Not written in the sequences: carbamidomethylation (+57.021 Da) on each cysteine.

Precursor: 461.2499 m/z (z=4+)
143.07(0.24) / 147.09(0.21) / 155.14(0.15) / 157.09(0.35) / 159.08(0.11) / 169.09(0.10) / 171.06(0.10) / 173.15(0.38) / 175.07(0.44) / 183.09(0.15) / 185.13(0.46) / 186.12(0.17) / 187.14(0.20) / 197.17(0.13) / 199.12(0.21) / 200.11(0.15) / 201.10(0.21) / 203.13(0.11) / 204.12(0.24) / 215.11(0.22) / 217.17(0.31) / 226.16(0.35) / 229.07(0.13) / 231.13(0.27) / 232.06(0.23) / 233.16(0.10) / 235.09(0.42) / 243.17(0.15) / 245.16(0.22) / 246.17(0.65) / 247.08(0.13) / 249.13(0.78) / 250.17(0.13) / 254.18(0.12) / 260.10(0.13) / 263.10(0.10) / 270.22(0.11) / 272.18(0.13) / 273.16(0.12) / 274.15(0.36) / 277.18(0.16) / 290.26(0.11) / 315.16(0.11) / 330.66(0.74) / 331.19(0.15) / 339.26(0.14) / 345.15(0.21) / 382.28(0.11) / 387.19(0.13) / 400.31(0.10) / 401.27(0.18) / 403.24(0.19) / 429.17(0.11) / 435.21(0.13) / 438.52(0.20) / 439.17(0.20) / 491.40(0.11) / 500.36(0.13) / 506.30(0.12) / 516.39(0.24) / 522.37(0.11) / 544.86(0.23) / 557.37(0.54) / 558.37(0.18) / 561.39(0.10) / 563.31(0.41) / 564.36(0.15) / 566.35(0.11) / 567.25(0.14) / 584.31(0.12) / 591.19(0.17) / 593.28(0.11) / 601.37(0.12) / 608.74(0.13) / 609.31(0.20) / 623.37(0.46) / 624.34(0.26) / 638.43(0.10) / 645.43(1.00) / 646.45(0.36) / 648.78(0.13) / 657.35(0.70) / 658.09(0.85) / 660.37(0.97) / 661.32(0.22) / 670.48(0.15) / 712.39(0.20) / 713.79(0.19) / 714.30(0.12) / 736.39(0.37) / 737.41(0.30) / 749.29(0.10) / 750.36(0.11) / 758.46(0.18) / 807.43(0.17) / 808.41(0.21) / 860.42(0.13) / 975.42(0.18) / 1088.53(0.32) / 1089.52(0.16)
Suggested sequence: AACLLPKLDE(+14.02)LRDEGK
ID confidence: 0.45
Not ruled out: AACLLPKLDELR(+14.02)DEGK (0.20); AACLLPKLDELRD(+14.02)EGK (0.10); AACLLPKLDELRDE(+14.02)GK (0.10)
The site of the modification is ambiguous.
From protein: Albumin (ALB, P02768)
Protein positions: 199-214
Taxon: Homo sapiens
Peak assignments (top candidate):
b2 143.07
y1 147.09
y2 204.12
y9²⁺ 544.86
b10²⁺ 563.31
y10²⁺ 608.74
y11²⁺ 657.35
b7-H2O 736.39
y7 860.42
y8 975.42
y9 1088.53
y9+i 1089.52

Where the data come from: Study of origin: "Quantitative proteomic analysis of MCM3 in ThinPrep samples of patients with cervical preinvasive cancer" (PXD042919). Sample organism: Homo sapiens. Sample details: material: cervical cytology cells (ThinPrep liquid-based sample); method: Orbitrap Fusion, DDA. The proteins had been digested by trypsin. The fragment scans are low resolution (about ±0.5 m/z).